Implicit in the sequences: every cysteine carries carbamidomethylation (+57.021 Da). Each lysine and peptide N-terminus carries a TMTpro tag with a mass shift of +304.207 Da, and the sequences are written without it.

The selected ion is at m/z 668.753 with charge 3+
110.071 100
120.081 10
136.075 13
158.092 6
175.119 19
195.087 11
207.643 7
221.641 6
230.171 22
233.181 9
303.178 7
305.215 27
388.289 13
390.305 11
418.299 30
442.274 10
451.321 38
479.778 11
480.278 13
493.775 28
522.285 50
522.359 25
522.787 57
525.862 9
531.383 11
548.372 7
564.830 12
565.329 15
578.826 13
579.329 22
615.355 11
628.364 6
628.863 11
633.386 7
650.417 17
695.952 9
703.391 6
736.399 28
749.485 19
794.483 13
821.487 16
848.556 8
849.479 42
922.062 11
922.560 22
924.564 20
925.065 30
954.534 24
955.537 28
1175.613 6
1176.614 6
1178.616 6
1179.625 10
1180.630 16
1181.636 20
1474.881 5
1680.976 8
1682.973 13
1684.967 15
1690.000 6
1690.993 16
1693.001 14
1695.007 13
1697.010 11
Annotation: y1 = 175.119; y6 = 615.355; y9 = 954.534; b1 = 418.299; b2 = 531.383; b4^2 = 525.862; y1-NH3 = 158.092; a1 = 390.305; cleaved tag = 305.215; y9+i = 955.537
What it could be: {"ILSKPIEVQVGGR": "90%"}
Matched intensity: 16%
Bonds covered: 5 of 12
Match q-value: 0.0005
Source protein: Probable ATP-dependent RNA helicase DDX46 (DDX46, Q7L014)
Organism: Homo sapiens
Observed mass: 2003.237 Da

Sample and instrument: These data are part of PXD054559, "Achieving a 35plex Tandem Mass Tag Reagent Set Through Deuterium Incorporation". Sample organism: Homo sapiens. Sample details: material: cells. Digestion of the proteins employed trypsin. Fragment ions were generated by HCD.